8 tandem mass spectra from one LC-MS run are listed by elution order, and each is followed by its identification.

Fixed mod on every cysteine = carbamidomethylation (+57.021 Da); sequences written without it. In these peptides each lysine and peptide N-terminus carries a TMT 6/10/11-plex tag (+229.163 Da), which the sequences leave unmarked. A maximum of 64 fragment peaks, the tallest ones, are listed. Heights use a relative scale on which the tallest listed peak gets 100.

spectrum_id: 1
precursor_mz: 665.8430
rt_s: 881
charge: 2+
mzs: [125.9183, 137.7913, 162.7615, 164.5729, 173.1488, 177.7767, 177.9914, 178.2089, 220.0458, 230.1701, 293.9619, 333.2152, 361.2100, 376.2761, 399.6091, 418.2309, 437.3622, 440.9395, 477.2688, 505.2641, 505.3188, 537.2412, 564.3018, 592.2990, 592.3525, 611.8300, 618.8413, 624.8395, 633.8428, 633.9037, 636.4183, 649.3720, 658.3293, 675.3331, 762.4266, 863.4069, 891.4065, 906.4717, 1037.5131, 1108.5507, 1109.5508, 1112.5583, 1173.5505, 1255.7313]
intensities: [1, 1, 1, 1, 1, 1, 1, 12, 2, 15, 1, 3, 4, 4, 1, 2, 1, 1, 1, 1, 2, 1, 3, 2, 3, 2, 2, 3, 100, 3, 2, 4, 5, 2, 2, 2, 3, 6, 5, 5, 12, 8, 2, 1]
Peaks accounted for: y1+ (376.2761), y2+ (505.3188), y3+ (592.3525), b1+ (361.2100), b2+ (418.2309), b3+ (505.2641), b4+ (592.2990), y7-CH4SO+ (906.4717), b5-CH4SO+ (675.3331), b7-CH4SO+ (891.4065), a1+ (333.2152), a3+ (477.2688), a4+ (564.3018), prec-CH4SO++ (633.8428), whole tag (230.1701)
Candidates, best first: {"MGSSM(+15.99)SEK": 0.90}
Formula: C48[13C]8H97N11[15N]2O19S2
Theoretical neutral mass: 1329.6674 Da
Error: +3.0 ppm
Intensity explained: 64%
Organism: Felis catus
Precursor neutral mass: 1329.671 Da

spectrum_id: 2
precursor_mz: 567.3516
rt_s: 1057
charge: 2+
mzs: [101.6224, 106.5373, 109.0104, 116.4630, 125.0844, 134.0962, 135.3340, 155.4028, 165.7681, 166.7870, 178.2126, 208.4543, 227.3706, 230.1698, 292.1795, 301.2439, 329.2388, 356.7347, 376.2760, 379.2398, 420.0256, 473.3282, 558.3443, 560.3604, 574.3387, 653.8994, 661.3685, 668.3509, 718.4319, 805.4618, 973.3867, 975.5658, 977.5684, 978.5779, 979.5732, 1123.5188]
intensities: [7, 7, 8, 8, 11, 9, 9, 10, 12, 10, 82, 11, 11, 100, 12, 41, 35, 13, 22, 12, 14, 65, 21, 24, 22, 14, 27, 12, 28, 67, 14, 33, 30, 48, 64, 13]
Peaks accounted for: y1+ (376.2760), y2+ (473.3282), y3+ (560.3604), y5+ (718.4319), y6+ (805.4618), b1+ (329.2388), b4+ (574.3387), b5+ (661.3685), a1+ (301.2439), prec-H2O++ (558.3443), whole tag (230.1698)
Candidates, best first: {"VSASSPK": 0.98}
Formula: C44[13C]8H90N10[15N]2O15
Theoretical neutral mass: 1132.6858 Da
Error: +2.5 ppm
Intensity explained: 49%
Organism: Felis catus
Precursor neutral mass: 1132.689 Da

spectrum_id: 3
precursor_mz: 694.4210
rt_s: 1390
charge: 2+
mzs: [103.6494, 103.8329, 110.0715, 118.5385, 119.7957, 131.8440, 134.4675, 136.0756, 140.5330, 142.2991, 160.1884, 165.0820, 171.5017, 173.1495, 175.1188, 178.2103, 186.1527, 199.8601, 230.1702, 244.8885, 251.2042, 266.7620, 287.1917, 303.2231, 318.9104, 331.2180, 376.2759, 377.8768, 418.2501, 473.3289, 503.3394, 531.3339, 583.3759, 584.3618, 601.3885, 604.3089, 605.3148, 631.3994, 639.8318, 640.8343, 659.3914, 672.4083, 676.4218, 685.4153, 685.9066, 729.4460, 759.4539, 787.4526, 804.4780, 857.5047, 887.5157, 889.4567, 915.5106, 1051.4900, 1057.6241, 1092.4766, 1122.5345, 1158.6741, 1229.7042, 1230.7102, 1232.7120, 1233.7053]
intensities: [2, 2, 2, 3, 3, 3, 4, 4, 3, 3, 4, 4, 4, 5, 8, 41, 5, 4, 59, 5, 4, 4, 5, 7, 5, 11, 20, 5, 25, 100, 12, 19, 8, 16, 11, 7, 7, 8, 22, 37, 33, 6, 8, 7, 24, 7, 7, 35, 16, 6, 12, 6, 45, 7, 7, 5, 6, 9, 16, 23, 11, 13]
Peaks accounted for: y1+ (376.2759), y2+ (473.3289), y3+ (601.3885), y4+ (729.4460), y5+ (857.5047), y7+ (1057.6241), b1+ (331.2180), b2+ (418.2501), b3+ (531.3339), b4+ (659.3914), b5+ (787.4526), b6+ (915.5106), y3-H2O+ (583.3759), y3-NH3+ (584.3618), a1+ (303.2231), a3+ (503.3394), a4+ (631.3994), a5+ (759.4539), a6+ (887.5157), prec-H2O++ (685.4153), prec-NH3++ (685.9066), whole tag (230.1702)
Candidates, best first: {"TSLQQQPK": 0.99}
Formula: C55[13C]8H108N14[15N]2O18
Theoretical neutral mass: 1386.8237 Da
Error: +2.7 ppm
Intensity explained: 59%
Organism: Felis catus
Precursor neutral mass: 1386.827 Da

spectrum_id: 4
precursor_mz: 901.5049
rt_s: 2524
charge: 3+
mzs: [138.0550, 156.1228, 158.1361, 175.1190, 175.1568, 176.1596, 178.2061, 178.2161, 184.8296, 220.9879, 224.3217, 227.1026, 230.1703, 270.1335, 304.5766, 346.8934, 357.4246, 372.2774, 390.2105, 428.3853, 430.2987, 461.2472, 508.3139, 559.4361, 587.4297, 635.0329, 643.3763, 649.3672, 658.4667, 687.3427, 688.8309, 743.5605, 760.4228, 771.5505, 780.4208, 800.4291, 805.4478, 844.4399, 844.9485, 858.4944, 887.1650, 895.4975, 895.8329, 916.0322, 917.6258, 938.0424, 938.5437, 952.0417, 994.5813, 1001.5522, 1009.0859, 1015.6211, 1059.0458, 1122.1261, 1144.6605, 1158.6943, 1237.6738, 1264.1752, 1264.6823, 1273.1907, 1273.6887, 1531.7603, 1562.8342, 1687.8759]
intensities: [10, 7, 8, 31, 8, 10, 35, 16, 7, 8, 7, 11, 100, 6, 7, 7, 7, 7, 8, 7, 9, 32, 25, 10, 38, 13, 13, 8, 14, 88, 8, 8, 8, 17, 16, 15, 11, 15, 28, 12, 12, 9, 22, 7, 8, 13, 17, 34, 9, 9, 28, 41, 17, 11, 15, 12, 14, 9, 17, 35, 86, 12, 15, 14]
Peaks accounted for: y1+ (175.1190), y3+ (390.2105), y4+ (461.2472), y6+ (687.3427), y7+ (800.4291), y9++ (643.3763), y13+ (1687.8759), y13++ (844.4399), b1+ (587.4297), b2+ (658.4667), b3+ (771.5505), b5+ (1015.6211), b5++ (508.3139), b6+ (1144.6605), b11++ (952.0417), a1+ (559.4361), a3+ (743.5605), prec-H2O+++ (895.4975), prec-NH3+++ (895.8329), int. PE (227.1026), whole tag (230.1703), y13++ iso1 (844.9485)
Candidates, best first: {"KAIEDEGSEQKIPEATNR": 0.99}
Formula: C107[13C]12H199N28[15N]3O39
Theoretical neutral mass: 2701.4855 Da
Error: +2.7 ppm
Intensity explained: 51%
Organism: Felis catus
Precursor neutral mass: 2701.493 Da

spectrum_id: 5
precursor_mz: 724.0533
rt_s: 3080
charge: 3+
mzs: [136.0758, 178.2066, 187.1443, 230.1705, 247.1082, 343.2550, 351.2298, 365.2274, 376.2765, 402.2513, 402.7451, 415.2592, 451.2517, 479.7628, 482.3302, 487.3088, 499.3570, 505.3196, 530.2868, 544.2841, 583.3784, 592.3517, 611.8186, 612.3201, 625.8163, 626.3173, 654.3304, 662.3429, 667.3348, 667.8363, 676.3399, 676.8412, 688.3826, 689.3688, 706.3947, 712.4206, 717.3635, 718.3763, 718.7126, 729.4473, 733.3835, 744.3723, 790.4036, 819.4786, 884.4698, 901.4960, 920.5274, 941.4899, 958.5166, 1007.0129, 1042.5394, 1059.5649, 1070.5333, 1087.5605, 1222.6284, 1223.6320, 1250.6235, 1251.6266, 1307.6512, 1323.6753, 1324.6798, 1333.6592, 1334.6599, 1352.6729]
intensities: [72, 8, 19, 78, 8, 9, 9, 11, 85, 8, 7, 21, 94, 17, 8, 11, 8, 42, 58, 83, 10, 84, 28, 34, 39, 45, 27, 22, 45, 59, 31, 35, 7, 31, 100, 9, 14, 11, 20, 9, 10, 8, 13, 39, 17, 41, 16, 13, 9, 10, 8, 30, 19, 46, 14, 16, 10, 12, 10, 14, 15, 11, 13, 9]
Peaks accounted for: y1+ (376.2765), y2+ (505.3196), y3+ (592.3517), y4+ (706.3947), y5+ (819.4786), y6+ (920.5274), b1+ (343.2550), b2+ (499.3570), b4+ (729.4473), b4++ (365.2274), b6+ (901.4960), b6++ (451.2517), b7+ (958.5166), b7++ (479.7628), b8+ (1087.5605), b8++ (544.2841), b9+ (1250.6235), b9++ (625.8163), b10++ (676.3399), y2-H2O+ (487.3088), y4-H2O+ (688.3826), y4-NH3+ (689.3688), b2-NH3+ (482.3302), b3-NH3+ (583.3784), b4-NH3+ (712.4206), b6-NH3+ (884.4698), b7-NH3+ (941.4899), b8-NH3+ (1070.5333), b10-H2O+ (1333.6592), b10-H2O++ (667.3348), a8+ (1059.5649), a9+ (1222.6284), prec-NH3+++ (718.3763), immonium Y (136.0758), whole tag (230.1705), b9++ iso1 (626.3173), b10-H2O++ iso1 (667.8363), b10++ iso1 (676.8412), prec-NH3+++ iso1 (718.7126), a9+ iso1 (1223.6320), b9+ iso1 (1251.6266), b10-H2O+ iso1 (1334.6599)
Candidates, best first: {"LRTEGDGEYTLNSEK": 0.99}
Formula: C87[13C]8H154N22[15N]2O33
Theoretical neutral mass: 2169.1319 Da
Error: +2.8 ppm
Intensity explained: 79%
Precursor neutral mass: 2169.138 Da

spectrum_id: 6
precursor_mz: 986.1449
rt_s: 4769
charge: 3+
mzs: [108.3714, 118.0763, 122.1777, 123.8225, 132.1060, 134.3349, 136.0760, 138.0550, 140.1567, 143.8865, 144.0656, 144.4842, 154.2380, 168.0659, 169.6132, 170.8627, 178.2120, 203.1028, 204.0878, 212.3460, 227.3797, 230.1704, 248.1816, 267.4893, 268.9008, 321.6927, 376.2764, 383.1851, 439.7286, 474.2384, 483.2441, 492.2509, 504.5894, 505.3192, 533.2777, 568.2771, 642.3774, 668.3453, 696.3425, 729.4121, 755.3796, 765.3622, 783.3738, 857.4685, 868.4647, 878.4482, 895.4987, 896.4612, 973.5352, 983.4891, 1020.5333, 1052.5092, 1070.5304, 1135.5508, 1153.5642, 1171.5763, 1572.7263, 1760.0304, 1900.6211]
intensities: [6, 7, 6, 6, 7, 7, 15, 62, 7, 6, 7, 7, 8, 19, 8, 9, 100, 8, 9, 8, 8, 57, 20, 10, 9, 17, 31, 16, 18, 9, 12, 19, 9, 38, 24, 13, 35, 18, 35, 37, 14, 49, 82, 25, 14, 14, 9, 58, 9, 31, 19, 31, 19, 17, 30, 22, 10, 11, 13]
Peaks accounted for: y1+ (376.2764), y2+ (505.3192), y3+ (642.3774), y3++ (321.6927), y4+ (729.4121), y5+ (857.4685), y6+ (1020.5333), b3+ (533.2777), b4+ (696.3425), b5+ (783.3738), b6+ (896.4612), b7+ (983.4891), b8+ (1070.5304), b9+ (1171.5763), b5-H2O+ (765.3622), b6-H2O+ (878.4482), b8-H2O+ (1052.5092), b9-H2O+ (1153.5642), a4+ (668.3453), a5+ (755.3796), a6+ (868.4647), immonium Y (136.0760), whole tag (230.1704)
Candidates, best first: {"DSTYSLSSTLTM(+15.99)SSTEYQSHEK": 0.99}
Formula: C119[13C]8H200N28[15N]2O48S
Theoretical neutral mass: 2955.4061 Da
Error: +2.3 ppm
Intensity explained: 58%
Precursor neutral mass: 2955.413 Da

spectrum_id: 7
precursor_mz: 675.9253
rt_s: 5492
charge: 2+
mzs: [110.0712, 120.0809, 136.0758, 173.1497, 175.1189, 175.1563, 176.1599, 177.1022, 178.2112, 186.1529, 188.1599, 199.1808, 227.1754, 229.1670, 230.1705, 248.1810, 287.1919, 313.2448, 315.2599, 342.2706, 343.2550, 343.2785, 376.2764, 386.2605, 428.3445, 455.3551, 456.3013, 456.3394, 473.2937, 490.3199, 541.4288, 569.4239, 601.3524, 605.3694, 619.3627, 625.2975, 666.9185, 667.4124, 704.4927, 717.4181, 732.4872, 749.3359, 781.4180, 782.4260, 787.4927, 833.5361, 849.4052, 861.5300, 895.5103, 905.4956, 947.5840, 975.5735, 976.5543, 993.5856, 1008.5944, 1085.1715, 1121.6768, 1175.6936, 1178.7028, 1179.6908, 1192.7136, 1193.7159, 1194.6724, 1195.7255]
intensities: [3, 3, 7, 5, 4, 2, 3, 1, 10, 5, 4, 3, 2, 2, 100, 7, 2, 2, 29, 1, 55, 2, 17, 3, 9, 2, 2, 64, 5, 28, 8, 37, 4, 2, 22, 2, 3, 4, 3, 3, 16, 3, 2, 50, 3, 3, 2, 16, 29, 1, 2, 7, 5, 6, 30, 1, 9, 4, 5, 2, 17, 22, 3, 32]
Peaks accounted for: y1+ (376.2764), y2+ (490.3199), y3+ (619.3627), y4+ (782.4260), y5+ (895.5103), y6+ (1008.5944), b1+ (343.2550), b2+ (456.3394), b3+ (569.4239), b4+ (732.4872), b5+ (861.5300), b6+ (975.5735), y2-NH3+ (473.2937), y3-H2O+ (601.3524), a1+ (315.2599), a2+ (428.3445), a3+ (541.4288), a4+ (704.4927), a5+ (833.5361), a6+ (947.5840), prec-H2O++ (666.9185), prec-NH3++ (667.4124), int. LI-CO (199.1808), int. LI (227.1754), immonium Y (136.0758), whole tag (230.1705)
Candidates, best first: {"LLIYENK": 0.99}
Formula: C58[13C]8H109N11[15N]2O16
Theoretical neutral mass: 1349.8324 Da
Error: +2.7 ppm
Intensity explained: 75%
Organism: Felis catus
Precursor neutral mass: 1349.836 Da

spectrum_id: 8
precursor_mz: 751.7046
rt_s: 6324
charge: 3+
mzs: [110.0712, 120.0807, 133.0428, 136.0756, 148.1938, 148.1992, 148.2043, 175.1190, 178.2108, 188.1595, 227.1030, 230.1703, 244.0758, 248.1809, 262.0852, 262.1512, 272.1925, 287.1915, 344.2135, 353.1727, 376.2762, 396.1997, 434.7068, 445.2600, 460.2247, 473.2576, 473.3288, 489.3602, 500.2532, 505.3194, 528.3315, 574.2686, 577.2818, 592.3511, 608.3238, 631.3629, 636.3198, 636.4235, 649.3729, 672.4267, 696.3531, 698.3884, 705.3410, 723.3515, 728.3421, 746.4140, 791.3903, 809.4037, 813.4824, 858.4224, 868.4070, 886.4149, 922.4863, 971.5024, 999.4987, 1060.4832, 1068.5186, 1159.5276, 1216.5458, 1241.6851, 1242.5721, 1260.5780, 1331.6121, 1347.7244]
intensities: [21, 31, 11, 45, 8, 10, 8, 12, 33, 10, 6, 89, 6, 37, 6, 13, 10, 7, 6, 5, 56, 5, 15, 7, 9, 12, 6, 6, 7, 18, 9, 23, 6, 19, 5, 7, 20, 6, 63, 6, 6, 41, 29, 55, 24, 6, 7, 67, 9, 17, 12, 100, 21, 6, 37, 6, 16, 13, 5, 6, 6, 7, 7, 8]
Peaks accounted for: y1+ (376.2762), y2+ (505.3194), y3+ (592.3511), y4+ (649.3729), y5+ (809.4037), y6+ (922.4863), b1+ (344.2135), b2+ (473.2576), b3+ (636.3198), b4+ (723.3515), b5+ (886.4149), b6+ (999.4987), b7+ (1159.5276), b8+ (1260.5780), b9+ (1331.6121), y4-H2O+ (631.3629), y5-H2O+ (791.3903), y5-H2O++ (396.1997), b4-H2O+ (705.3410), b5-H2O+ (868.4070), b8-H2O+ (1242.5721), a2+ (445.2600), a3+ (608.3238), a5+ (858.4224), a6+ (971.5024), int. CT-H2O (244.0758), int. CT (262.0852), immonium C(cam) (133.0428), immonium Y (136.0756), whole tag (230.1703)
Candidates, best first: {"NEYSYLCTAICGSEK": 0.99}
Formula: C91[13C]8H155N21[15N]2O32S2
Theoretical neutral mass: 2252.0859 Da
Error: +2.7 ppm
Intensity explained: 64%
Organism: Felis catus
Precursor neutral mass: 2252.092 Da

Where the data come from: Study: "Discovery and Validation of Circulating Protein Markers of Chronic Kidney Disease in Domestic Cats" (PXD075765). The specimen is from Felis catus. Automated serum protein digestion on a liquid handler; nano RP-LC (C18, 50 cm, 180 min) on Orbitrap Fusion Lumos, positive DDA with HCD; cohort 2 used Vanquish Neo and FAIMS Pro (CV -45/-60/-75 V). The peptides come from proteins digested with trypsin. Mass spectrometer: Orbitrap Fusion Lumos.